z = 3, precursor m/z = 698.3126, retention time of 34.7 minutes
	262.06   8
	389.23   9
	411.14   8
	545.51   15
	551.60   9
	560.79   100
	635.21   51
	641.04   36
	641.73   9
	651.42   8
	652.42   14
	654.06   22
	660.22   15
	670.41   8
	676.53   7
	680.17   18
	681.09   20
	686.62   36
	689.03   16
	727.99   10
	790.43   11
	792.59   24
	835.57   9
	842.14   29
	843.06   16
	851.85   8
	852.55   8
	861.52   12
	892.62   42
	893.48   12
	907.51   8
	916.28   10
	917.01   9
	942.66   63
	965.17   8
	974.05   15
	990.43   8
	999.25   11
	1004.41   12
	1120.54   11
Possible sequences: {"DGHTVESYDVEAGKVDEDK": "99%"}
Modifications: none
Molecular formula: C87H133N23O37
Theoretical neutral mass: 2091.9233 Da
Backbone bonds with an ion: 14 of 18
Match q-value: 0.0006
Protein: Putative multiple sugar transport system ATP-binding protein (SAMN02745229_01099, A0A1M5WP58)
Measured neutral mass: 2091.916 Da
Order not shown by the fragments: S7-D9, K14-D16
Peak assignments:
m/z 262.06: y2
m/z 790.43: y7
m/z 861.52: y8
m/z 990.43: y9
m/z 545.51: y10^2
m/z 727.99: y13^2
m/z 792.59: y14^2
m/z 842.14: y15^2
m/z 892.62: y16^2
m/z 641.04: y17^3
m/z 660.22: y18^3
m/z 411.14: b4
m/z 1004.41: b9
m/z 652.42: b12^2
m/z 681.09: b13^2
m/z 851.85: b16^2
m/z 916.28: b17^2
m/z 974.05: b18^2
m/z 635.21: y17-18^3
m/z 907.51: b17-18^2
m/z 965.17: b18-18^2

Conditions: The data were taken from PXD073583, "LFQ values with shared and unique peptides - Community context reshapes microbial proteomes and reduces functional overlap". The sample: medium: YCFA medium. The proteins were cleaved with trypsin. Fragmentation was done with CID. Fragment masses are of low resolution, good to about 0.5 m/z.